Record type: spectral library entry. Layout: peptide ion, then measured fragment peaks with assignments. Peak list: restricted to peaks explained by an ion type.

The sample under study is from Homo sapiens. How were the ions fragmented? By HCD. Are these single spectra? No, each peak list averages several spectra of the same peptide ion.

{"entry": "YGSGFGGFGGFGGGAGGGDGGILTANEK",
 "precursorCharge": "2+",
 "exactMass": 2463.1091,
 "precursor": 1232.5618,
 "data": {"120.081": [28, "F immonium"], "129.102": [46, "y1-H2O"], "130.086": [7, "y1-NH3"], "136.075": [33, "Y immonium"], "147.113": [14, "y1"], "177.102": [5, "int(GF-CO)"], "205.097": [5, "int(GF)"], "244.092": [7, "int(NE)"], "258.145": [19, "y2-H2O"], "262.118": [9, "int(GFG)"], "276.155": [24, "y2"], "319.140": [7, "int(GFGG)"], "373.172": [25, "y3-NH3"], "390.198": [58, "y3"], "461.236": [74, "y4"], "551.225": [9, "b6-H2O"], "562.283": [97, "y5"], "608.247": [19, "b7-H2O"], "675.367": [84, "y6"], "755.315": [17, "b8-H2O"], "788.451": [8, "y7"], "812.336": [10, "b9-H2O"], "845.472": [15, "y8"], "902.494": [100, "y9"], "1016.425": [9, "b11-H2O"], "1017.522": [18, "y10"], "1074.540": [14, "y11"], "1131.561": [22, "y12"], "1188.583": [61, "y13"], "1259.620": [11, "y14"], "1316.642": [16, "y15"], "1373.660": [26, "y16"], "1430.684": [54, "y17"], "1634.776": [7, "y19"], "1635.781": [8, "y19 isotope"], "1691.793": [30, "y20"]}}
Reliability: 0.99

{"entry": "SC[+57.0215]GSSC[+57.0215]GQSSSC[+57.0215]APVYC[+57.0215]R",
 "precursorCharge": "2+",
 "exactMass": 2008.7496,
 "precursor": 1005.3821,
 "data": {"101.071": [1, "Q immonium"], "112.087": [2, "R-NH3 immonium"], "133.043": [21, "C(cam) immonium"], "158.092": [1, "y1-NH3"], "169.134": [2, "int(PV-CO)"], "175.119": [26, "y1"], "197.128": [2, "int(PV)"], "218.059": [3, "int(C[+57.0215]G)"], "220.075": [5, "a2"], "248.070": [29, "b2"], "287.081": [4, "b3-H2O"], "305.091": [15, "b3"], "318.123": [6, "y2-NH3"], "335.150": [29, "y2"], "346.118": [8, "int(C[+57.0215]GQ)"], "364.129": [2, "a4"], "374.113": [10, "b4-H2O"], "392.124": [8, "b4"], "433.150": [7, "int(SC[+57.0215]GQ)"], "461.145": [5, "b5-H2O"], "481.187": [4, "y3-NH3"], "498.214": [41, "y3"], "597.282": [5, "y4"], "621.176": [2, "b6-H2O"], "677.308": [9, "y5-NH3"], "694.335": [100, "y5"], "765.372": [30, "y6"], "806.256": [2, "b8-H2O"], "824.267": [3, "b8"], "925.403": [22, "y7"], "1012.435": [32, "y8"], "1099.467": [39, "y9"], "1186.498": [64, "y10"], "1297.535": [3, "y11-NH3"], "1314.556": [10, "y11"], "1354.556": [3, "y12-NH3"], "1371.578": [35, "y12"], "1531.609": [14, "y13"], "1618.641": [8, "y14"]}}
Reliability: 0.99

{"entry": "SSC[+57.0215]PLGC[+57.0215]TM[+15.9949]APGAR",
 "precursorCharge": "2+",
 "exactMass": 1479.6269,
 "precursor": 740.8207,
 "data": {"112.087": [6, "R-NH3 immonium"], "129.066": [6, "int(GA)"], "133.043": [100, "C(cam) immonium"], "157.061": [6, "b2-H2O"], "158.092": [7, "y1-NH3"], "169.097": [6, "int(AP)"], "175.119": [36, "y1"], "183.149": [29, "int(PL-CO)"], "211.144": [12, "int(PL)"], "230.096": [6, "int(C[+57.0215]P-CO)"], "248.070": [8, "int(SC[+57.0215])"], "258.091": [9, "int(C[+57.0215]P)"], "268.166": [7, "int(PLG)"], "317.092": [36, "b3-H2O"], "335.103": [11, "b3"], "371.175": [19, "int(C[+57.0215]PL)"], "383.204": [8, "y4-NH3"], "400.231": [45, "y4"], "471.269": [19, "y5"], "541.774": [12, "y11-CH4SO 2+"], "573.774": [36, "y11 2+"], "653.790": [6, "y12 2+"], "654.290": [8, "y12 2+ isotope"], "655.353": [11, "y7-CH4SO"], "719.352": [16, "y7"], "815.384": [12, "y8-CH4SO"], "872.406": [61, "y9-CH4SO"], "879.383": [17, "y8"], "936.404": [67, "y9"], "985.488": [14, "y10-CH4SO"], "1049.489": [13, "y10"], "1082.542": [60, "y11-CH4SO"], "1146.541": [41, "y11"]}}
Reliability: 0.99

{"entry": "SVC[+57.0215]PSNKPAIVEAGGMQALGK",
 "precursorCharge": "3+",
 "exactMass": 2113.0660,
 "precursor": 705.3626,
 "data": {"129.065": [1, "int(AG)"], "129.102": [40, "y1-H2O"], "130.086": [3, "y1-NH3"], "133.043": [100, "C(cam) immonium"], "147.112": [4, "y1"], "159.113": [78, "y3 2+"], "169.096": [6, "b2-H2O"], "186.123": [4, "y2-H2O"], "187.108": [34, "b2"], "201.123": [9, "int(VE-CO)"], "204.134": [40, "y2"], "229.118": [5, "int(VE)"], "243.145": [4, "int(NK)"], "258.109": [1, "int(EAG)"], "260.107": [3, "int(VC[+57.0215])"], "282.181": [7, "int(PAI)"], "299.135": [5, "int(PSN)"], "317.218": [17, "y3"], "347.138": [28, "b3"], "388.256": [23, "y4"], "427.229": [22, "int(PSNK)"], "516.313": [9, "y5"], "595.320": [5, "int(PSNKPA)"], "627.255": [3, "b6-H2O"], "645.269": [3, "b6"], "755.349": [3, "b7-H2O"], "761.397": [69, "y8"], "832.435": [63, "y9"], "941.449": [9, "b9"], "961.476": [40, "y10"], "1054.534": [12, "b10"], "1060.544": [18, "y11"], "1341.716": [28, "y14"]}}
Reliability: 0.99